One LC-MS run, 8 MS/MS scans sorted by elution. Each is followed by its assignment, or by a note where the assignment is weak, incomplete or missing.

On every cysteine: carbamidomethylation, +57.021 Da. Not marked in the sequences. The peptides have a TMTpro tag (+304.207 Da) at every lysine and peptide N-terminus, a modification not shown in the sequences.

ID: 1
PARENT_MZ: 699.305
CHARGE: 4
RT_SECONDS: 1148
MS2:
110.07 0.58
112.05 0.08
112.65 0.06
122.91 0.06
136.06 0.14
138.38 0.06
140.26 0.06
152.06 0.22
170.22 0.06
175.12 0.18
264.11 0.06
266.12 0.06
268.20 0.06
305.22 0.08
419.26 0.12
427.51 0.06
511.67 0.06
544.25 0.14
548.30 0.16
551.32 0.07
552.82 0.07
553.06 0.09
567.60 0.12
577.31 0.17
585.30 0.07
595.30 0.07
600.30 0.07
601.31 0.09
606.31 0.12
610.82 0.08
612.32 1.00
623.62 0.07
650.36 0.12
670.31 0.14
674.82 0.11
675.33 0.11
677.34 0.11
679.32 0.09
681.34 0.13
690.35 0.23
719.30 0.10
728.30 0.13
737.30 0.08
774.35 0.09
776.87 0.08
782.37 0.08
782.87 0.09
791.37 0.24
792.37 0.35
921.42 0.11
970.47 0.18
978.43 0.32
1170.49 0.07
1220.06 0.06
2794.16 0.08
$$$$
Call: NEEDEGHS(ph)N(deam)SSPRHSEAATAQR
Estimated confidence: 0.50
Alternative assignments: NEEDEGHSNSS(ph)PRHSEAATAQR isolated at M+1 [0.40]
Assignments (top candidate):
- 110.07: immonium H
- 175.12: y1
- 305.22: tag ion
- 419.26: b1
- 548.30: b2
- 600.30: y6-NH3
- 612.32: y11++
- 674.82: parent-H3PO4++++
- 677.34: b3
- 690.35: y13-H2O++
- 737.30: b11-H3PO4++
- 774.35: b4-H2O
- 791.37: y15-H3PO4++
- 792.37: b4
- 921.42: b5
- 970.47: y9
- 978.43: b6

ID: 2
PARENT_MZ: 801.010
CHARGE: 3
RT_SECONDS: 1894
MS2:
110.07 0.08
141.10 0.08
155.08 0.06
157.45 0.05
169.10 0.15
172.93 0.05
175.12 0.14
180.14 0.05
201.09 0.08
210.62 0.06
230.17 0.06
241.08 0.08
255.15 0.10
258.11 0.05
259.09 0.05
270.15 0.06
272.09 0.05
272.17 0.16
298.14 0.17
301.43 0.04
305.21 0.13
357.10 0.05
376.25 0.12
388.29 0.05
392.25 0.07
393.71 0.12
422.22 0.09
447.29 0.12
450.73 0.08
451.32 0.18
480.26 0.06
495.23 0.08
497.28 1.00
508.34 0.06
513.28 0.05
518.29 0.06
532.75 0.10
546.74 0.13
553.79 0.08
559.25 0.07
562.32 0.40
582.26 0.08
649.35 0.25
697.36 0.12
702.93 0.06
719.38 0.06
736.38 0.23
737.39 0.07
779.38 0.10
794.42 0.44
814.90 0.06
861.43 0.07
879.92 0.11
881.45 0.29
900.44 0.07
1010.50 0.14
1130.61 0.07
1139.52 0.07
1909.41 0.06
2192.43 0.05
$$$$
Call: AADSSDS(ph)DGAEESPAEPGAPR isolated at M+1
Estimated confidence: 0.90
Alternative assignments: AADSS(ph)DSDGAEESPAEPGAPR isolated at M+1 [0.05]
The doubt is over which residue is modified.
Cleavages seen: 13 of 20
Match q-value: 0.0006
Residues the ladder does not order: D6-A10, A15-E16, P17-A19
Assignments (top candidate):
- 141.10: PA-CO internal
- 155.08: PG internal
- 169.10: PA internal
- 175.12: y1
- 201.09: AE internal
- 241.08: EE-H2O internal
- 255.15: y2-NH3
- 258.11: GAE internal
- 259.09: EE internal
- 272.17: y2
- 298.14: PAE internal
- 305.21: tag ion
- 376.25: b1
- 447.29: b2
- 480.26: y5-NH3
- 497.28: y5
- 562.32: b3
- 649.35: b4
- 697.36: y7
- 736.38: b5
- 794.42: y8
- 881.45: y9
- 1010.50: y10
- 1139.52: y11

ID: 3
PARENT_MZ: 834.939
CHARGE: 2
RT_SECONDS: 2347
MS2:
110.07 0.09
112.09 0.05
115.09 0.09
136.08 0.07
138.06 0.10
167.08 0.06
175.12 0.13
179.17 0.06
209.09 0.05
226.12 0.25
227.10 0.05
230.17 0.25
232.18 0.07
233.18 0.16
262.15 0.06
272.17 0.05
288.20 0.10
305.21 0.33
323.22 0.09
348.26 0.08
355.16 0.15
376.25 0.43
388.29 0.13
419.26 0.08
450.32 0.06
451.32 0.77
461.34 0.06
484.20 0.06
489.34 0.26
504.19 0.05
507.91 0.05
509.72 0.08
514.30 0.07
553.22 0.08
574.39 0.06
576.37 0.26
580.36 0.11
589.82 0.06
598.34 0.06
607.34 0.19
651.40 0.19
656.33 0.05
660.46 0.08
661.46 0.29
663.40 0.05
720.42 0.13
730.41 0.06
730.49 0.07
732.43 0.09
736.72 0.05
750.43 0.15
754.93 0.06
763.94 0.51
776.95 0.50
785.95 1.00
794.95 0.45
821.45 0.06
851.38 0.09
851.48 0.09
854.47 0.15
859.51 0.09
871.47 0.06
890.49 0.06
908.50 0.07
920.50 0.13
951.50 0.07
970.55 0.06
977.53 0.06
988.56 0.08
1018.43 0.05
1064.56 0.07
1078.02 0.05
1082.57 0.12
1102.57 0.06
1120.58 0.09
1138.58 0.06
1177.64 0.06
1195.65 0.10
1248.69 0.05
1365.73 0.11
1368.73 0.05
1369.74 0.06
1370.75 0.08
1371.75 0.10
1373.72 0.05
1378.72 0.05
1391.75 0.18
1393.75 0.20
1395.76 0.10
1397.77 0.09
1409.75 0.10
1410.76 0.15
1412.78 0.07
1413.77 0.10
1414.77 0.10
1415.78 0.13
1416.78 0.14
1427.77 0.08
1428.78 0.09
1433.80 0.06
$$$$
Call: ALSSSTS(ph)AEK
Estimated confidence: 0.99
Cleavages seen: 9 of 9
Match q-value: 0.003
Residues the ladder does not order: none
Assignments:
- 305.21: tag ion
- 348.26: a1
- 376.25: b1
- 451.32: y1
- 461.34: a2
- 489.34: b2
- 576.37: b3
- 580.36: y2
- 651.40: y3
- 663.40: b4
- 720.42: y4-H3PO4
- 732.43: b5-H2O
- 750.43: b5
- 785.95: parent-H3PO4++
- 851.48: b6
- 908.50: y6-H3PO4
- 920.50: b7-H3PO4
- 1082.57: y8-H3PO4
- 1120.58: b9-H3PO4
- 1195.65: y9-H3PO4

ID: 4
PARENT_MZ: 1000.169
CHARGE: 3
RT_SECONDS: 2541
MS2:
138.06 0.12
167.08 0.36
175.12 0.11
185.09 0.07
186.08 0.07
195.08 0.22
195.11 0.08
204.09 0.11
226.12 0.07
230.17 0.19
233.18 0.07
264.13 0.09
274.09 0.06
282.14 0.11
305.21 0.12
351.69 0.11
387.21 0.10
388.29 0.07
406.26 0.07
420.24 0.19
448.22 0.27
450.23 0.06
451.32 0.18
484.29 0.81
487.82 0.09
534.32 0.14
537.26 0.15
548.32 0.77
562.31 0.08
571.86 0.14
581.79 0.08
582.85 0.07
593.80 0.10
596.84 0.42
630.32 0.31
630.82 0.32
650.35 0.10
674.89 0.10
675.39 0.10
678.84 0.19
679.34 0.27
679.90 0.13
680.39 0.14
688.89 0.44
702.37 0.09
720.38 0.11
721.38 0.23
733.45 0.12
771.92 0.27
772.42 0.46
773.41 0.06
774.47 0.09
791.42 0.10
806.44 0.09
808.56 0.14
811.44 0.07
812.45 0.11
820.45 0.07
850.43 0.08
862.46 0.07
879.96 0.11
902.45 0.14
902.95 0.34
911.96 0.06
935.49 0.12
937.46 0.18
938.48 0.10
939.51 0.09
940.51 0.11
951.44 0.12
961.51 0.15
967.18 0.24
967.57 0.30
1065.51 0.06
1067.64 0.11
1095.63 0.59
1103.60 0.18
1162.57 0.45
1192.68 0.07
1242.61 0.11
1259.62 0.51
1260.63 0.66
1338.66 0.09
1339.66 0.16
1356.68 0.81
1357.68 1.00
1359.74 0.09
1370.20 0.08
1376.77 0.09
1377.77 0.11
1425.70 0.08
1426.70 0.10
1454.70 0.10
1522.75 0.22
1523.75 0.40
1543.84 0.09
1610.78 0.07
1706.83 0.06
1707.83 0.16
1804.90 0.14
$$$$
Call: DKDQPPSPS(ph)PPPQSEALSSTSR isolated at M+2
Estimated confidence: 0.99
Cleavages seen: 16 of 21
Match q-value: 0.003
Residues the ladder does not order: K2-D3, P6-S7, P8-S9, S19-S21
Assignments:
- 167.08: PS-H2O internal
- 175.12: y1
- 185.09: PS internal
- 195.11: PP internal
- 226.12: QP internal
- 264.13: PPS-H2O internal
- 282.14: PPS internal
- 305.21: tag ion
- 420.24: b1
- 450.23: y4
- 484.29: b3++
- 537.26: y5
- 548.32: b4++
- 581.79: y11++
- 596.84: b5++
- 630.32: y12++
- 630.82: y12++ isotope
- 650.35: y6
- 678.84: y13++
- 679.34: y13++ isotope
- 688.89: b7++
- 721.38: y7
- 771.92: b9-H3PO4++
- 772.42: b9-H3PO4++ isotope
- 820.45: b10-H3PO4++
- 850.43: y8
- 902.45: y18-H3PO4++
- 902.95: y18-H3PO4++ isotope
- 937.46: y9
- 951.44: y18++
- 967.57: b3
- 1065.51: y10
- 1067.64: a4
- 1095.63: b4
- 1162.57: y11
- 1192.68: b5
- 1259.62: y12
- 1260.63: y12 isotope
- 1338.66: y13-H2O
- 1339.66: y13-H2O isotope
- 1356.68: y13
- 1357.68: y13 isotope
- 1359.74: b7-NH3
- 1376.77: b7
- 1377.77: b7 isotope
- 1425.70: y14-H3PO4
- 1426.70: y14-H3PO4 isotope
- 1522.75: y15-H3PO4
- 1523.75: y15-H3PO4 isotope
- 1706.83: y17-H3PO4
- 1707.83: y17-H3PO4 isotope

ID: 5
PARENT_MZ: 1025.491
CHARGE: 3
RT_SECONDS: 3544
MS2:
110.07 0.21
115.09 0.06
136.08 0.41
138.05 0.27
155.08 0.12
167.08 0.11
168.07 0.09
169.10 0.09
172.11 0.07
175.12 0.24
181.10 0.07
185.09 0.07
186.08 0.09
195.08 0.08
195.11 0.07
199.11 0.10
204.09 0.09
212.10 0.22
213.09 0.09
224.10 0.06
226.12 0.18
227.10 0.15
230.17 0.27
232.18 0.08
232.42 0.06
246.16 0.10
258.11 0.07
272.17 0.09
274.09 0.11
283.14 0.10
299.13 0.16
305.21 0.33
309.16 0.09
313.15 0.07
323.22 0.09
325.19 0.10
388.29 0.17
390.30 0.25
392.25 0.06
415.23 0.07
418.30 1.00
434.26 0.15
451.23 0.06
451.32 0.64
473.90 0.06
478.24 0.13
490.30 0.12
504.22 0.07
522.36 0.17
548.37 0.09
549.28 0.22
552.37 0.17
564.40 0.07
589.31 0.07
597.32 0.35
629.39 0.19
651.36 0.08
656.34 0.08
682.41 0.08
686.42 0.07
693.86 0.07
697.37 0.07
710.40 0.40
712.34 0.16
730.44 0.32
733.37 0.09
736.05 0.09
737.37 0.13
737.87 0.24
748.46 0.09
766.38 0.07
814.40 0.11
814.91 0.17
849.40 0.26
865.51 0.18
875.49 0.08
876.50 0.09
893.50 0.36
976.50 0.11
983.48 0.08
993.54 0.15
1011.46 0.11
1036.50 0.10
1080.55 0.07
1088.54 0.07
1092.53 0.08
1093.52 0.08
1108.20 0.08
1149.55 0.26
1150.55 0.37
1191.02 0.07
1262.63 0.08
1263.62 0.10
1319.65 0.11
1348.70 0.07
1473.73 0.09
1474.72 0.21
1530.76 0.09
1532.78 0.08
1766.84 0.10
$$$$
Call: LPNTYPNSSS(ph)PGPGGLGGSVHYATMAR isolated at M+2
Estimated confidence: 0.40
Alternative assignments: LPNTYPNS(ph)SSPGPGGLGGSVHYATMAR isolated at M+2 [0.30]; LPNTYPNSS(ph)SPGPGGLGGSVHYATMAR isolated at M+2 [0.25]
The doubt is over which residue is modified.
Assignments (top candidate):
- 110.07: immonium H
- 136.08: immonium Y
- 175.12: y1
- 212.10: GPG internal
- 246.16: y2
- 299.13: PNS internal
- 305.21: tag ion
- 309.16: PGPG internal
- 313.15: PNT internal
- 325.19: PGGL internal
- 390.30: a1
- 418.30: b1
- 478.24: y4
- 549.28: y5
- 629.39: b3
- 712.34: y6
- 730.44: b4
- 737.37: y15++
- 737.87: y15++ isotope
- 814.40: y17++
- 814.91: y17++ isotope
- 849.40: y7
- 865.51: a5
- 875.49: b5-H2O
- 876.50: b5-H2O isotope
- 893.50: b5
- 1092.53: y10
- 1149.55: y11
- 1150.55: y11 isotope
- 1262.63: y12
- 1319.65: y13
- 1473.73: y15
- 1530.76: y16

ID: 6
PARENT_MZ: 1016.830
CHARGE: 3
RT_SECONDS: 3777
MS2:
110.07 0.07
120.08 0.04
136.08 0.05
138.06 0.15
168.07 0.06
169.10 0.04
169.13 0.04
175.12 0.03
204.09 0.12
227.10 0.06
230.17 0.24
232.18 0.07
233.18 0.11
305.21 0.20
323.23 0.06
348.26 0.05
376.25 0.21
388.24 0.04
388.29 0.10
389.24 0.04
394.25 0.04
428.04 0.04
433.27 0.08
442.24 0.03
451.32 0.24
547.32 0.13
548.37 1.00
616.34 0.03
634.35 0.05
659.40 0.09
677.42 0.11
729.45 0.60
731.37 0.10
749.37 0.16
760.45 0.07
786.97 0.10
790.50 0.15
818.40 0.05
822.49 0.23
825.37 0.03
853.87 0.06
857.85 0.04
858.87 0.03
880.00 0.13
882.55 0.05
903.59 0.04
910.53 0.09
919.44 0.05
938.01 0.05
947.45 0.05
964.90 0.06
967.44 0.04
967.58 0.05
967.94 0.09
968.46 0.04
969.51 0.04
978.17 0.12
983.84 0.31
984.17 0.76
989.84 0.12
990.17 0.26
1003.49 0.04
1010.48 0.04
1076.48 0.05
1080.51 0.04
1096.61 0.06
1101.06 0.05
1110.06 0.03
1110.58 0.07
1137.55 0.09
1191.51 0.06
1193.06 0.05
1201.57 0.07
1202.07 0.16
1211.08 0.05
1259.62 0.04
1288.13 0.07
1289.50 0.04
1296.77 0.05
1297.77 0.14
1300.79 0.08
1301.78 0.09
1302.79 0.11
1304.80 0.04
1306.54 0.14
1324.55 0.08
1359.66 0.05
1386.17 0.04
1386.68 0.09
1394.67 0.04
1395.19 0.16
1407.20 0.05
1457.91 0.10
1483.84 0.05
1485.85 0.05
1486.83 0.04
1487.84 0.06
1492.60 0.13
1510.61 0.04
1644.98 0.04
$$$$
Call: AGNSDS(ph)EEDDAN(deam)GRVELILEPK isolated at M+1
Estimated confidence: 0.90
Cleavages seen: 14 of 21
Residues the ladder does not order: S6-D9, G13-L17
Assignments:
- 227.10: EP internal
- 305.21: tag ion
- 348.26: a1
- 376.25: b1
- 433.27: b2
- 442.24: GRVE internal
- 451.32: y1
- 547.32: b3
- 548.37: y2
- 616.34: b4-H2O
- 634.35: b4
- 659.40: y3-H2O
- 677.42: y3
- 729.45: y10++
- 731.37: b5-H2O
- 749.37: b5
- 786.97: y11++
- 790.50: y4
- 818.40: b6-H3PO4
- 822.49: y12++
- 880.00: y13++
- 903.59: y5
- 983.84: parent-H3PO4+++
- 984.17: parent-H3PO4+++ isotope
- 1076.48: b8-H3PO4
- 1080.51: b18-H3PO4++
- 1101.06: y17-H3PO4++
- 1191.51: b9-H3PO4
- 1201.57: b20-H3PO4++
- 1202.07: b20-H3PO4++ isotope
- 1289.50: b9
- 1306.54: b10-H3PO4
- 1457.91: y10
- 1492.60: b12-H3PO4

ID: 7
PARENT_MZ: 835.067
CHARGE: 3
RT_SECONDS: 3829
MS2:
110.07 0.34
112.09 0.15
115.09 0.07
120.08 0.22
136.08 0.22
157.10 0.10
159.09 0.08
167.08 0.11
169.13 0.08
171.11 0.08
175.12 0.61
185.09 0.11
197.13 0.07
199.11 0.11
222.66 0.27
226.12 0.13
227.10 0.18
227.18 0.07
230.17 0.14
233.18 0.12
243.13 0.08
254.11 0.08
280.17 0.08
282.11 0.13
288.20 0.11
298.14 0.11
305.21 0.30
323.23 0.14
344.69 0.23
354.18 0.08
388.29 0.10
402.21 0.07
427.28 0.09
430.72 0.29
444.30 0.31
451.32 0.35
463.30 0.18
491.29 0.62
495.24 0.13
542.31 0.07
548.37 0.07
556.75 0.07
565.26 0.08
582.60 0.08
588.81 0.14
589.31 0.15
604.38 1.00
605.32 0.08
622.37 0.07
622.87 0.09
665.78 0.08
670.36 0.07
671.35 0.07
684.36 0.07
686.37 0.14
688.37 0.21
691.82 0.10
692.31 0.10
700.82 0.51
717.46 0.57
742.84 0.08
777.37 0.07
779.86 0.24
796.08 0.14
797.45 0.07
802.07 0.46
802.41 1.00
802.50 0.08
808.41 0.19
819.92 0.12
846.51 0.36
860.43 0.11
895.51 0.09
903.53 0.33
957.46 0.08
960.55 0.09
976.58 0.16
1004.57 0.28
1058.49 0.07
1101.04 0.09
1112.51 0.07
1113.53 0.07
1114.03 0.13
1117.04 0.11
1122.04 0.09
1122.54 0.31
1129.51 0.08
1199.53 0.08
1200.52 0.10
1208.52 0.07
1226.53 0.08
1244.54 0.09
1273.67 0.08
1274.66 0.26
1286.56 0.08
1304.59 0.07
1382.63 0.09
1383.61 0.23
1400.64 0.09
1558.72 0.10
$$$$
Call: WLLEGTPSSAS(ph)EGDEDLRR isolated at M+1
Estimated confidence: 0.90
Cleavages seen: 13 of 18
Residues the ladder does not order: P7-S11, L17-R18
Assignments:
- 112.09: immonium R-NH3
- 157.10: PS-CO internal
- 159.09: immonium W
- 167.08: PS-H2O internal
- 171.11: TP-CO internal
- 175.12: y1
- 185.09: PS internal
- 199.11: TP internal
- 222.66: y3++
- 227.18: LL internal
- 243.13: LE internal
- 280.17: y4++
- 305.21: tag ion
- 344.69: y5++
- 402.21: y6++
- 427.28: y3-NH3
- 430.72: y7++
- 444.30: y3
- 463.30: a1
- 491.29: b1
- 495.24: y8++
- 542.31: y4-NH3
- 565.26: y10-H3PO4++
- 604.38: b2
- 670.36: y5-H2O
- 671.35: y5-NH3
- 688.37: y5
- 700.82: y13-H3PO4++
- 717.46: b3
- 779.86: y15-H3PO4++
- 802.07: parent-H3PO4+++
- 802.41: parent-H3PO4+++ isotope
- 846.51: b4
- 860.43: y7
- 903.53: b5
- 957.46: y18-H3PO4++
- 976.58: a6
- 1004.57: b6
- 1058.49: y9-H3PO4
- 1400.64: y13-H3PO4
- 1558.72: y15-H3PO4

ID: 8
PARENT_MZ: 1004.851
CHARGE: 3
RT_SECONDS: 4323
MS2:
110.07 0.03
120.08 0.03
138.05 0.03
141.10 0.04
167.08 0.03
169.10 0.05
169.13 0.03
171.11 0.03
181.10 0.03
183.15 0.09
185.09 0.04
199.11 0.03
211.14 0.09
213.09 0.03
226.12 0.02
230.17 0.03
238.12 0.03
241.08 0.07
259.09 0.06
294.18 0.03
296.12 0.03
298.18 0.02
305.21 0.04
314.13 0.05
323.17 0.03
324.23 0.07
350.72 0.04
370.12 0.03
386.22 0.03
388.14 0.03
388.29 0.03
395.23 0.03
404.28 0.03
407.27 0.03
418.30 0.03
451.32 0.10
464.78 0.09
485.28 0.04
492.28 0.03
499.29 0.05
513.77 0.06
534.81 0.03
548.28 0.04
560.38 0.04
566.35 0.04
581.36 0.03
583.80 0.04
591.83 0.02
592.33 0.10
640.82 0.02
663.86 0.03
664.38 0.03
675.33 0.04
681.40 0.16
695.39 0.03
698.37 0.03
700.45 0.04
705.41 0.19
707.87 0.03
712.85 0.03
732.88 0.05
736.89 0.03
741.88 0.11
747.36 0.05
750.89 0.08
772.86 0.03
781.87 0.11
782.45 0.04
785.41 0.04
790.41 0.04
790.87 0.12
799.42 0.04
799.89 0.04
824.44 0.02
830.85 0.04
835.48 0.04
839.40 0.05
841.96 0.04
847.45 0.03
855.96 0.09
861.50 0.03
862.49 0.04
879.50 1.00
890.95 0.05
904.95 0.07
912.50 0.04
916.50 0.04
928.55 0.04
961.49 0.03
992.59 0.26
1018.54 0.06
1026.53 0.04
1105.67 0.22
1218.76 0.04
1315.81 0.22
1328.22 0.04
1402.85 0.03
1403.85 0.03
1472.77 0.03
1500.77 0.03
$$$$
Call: VRAS(ph)LDS(ph)AGGSGSSPILLPTPVVGGPR isolated at M+1
Estimated confidence: 0.99
Cleavages seen: 13 of 26
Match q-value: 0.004
Residues the ladder does not order: A3-D6, S7-S13, P21-V22, G24-R27
Assignments:
- 167.08: SP-H2O internal
- 171.11: PT-CO internal
- 181.10: PT-H2O internal
- 183.15: PI-CO internal
- 185.09: SP internal
- 199.11: PT internal
- 211.14: PI internal
- 298.18: SPI internal
- 305.21: tag ion
- 324.23: PIL internal
- 350.72: b4-H3PO4++
- 386.22: y4
- 395.23: PTPV internal
- 404.28: b1
- 407.27: b5-H3PO4++
- 464.78: b6-H3PO4++
- 485.28: y5
- 513.77: b6++
- 548.28: b7-H3PO4++
- 560.38: b2
- 583.80: b8-H3PO4++
- 640.82: b10-H3PO4++
- 664.38: y7-NH3
- 681.40: y7
- 700.45: b4-H3PO4
- 712.85: b12-H3PO4++
- 782.45: y8
- 861.50: y9-H2O
- 879.50: y9
- 904.95: b16-H3PO4++
- 928.55: b6-H3PO4
- 961.49: b17-H3PO4++
- 992.59: y10
- 1026.53: b6
- 1105.67: y11
- 1218.76: y12
- 1315.81: y13
- 1402.85: y14
- 1403.85: y14 isotope

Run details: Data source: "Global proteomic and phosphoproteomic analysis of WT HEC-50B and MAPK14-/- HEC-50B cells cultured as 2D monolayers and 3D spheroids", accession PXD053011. Sample source (organism): Homo sapiens. The study asks how 3D spheroid culture, which mimics malignant peritoneal effusion, changes the proteome and phosphoproteome of high grade endometrial carcinoma cells, and whether the kinase MAPK14 (p38a) is needed for these changes. Wild type and MAPK14 knockout HEC-50B cells were grown as 2D monolayers or 3D spheroids for 12 days in biological triplicate, then TMTpro 16plex labelled and pooled. These runs are the phosphopeptide-enriched fractions of the pooled plex. Sample conditions: strain: HEC-50B; material: cells; time: 12 days culture; extract: phosphopeptides (Fe-NTA enrichment); mixed conditions: wild type and MAPK14 knockout, 2D monolayer and 3D spheroid; fraction: 1. Digestion was done with trypsin. How were the spectra acquired? On Orbitrap Exploris 480, using HCD.